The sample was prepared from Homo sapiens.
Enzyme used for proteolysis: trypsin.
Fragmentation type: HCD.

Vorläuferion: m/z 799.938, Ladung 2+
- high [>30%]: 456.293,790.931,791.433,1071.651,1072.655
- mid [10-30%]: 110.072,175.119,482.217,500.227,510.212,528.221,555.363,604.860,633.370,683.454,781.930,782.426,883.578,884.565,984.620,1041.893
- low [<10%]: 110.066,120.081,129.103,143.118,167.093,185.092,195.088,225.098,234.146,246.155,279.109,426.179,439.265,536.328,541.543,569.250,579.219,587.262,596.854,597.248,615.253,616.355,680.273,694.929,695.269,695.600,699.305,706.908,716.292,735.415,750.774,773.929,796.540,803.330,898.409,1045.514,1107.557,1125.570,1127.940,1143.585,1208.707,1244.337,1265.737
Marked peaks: y1 = 175.119, y2 = 246.155, y4 = 456.293, y5 = 555.363, y6 = 683.454, y7 = 796.540, y8 = 883.578, y9 = 984.620, y10 = 1071.651, y10++ = 536.328, y11 = 1208.707, y11++ = 604.860, y12 = 1265.737, y12++ = 633.370, y13++ = 706.908, y14++ = 735.415, b5 = 528.221, b6 = 615.253, b7 = 716.292, b8 = 803.330, b11 = 1143.585, y4-NH3 = 439.265, b5-H2O = 510.212, b6-H2O = 597.248, b9-H2O = 898.409, b11-H2O = 1125.570, a5 = 500.227, a6 = 587.262, parent-H2O++ = 790.931, parent-NH3++ = 791.433, GH-CO internal = 167.093, GH internal = 195.088, HS internal = 225.098, immonium H = 110.072, immonium F = 120.081, y10 isotope = 1072.655
Proposed sequence: EGFGHSTSLKVPLAR (confidence 99%)
PTMs: none | Elemental formula: C71H115N21O21 | Backbone bonds with an ion: 13 of 14 | Protein: Ligand-dependent corepressor (LCOR, Q96JN0) | Residues: 141-155 | Organism: Homo sapiens | Neutral mass: 1597.861 Da | Residues the ladder does not order: P12-L13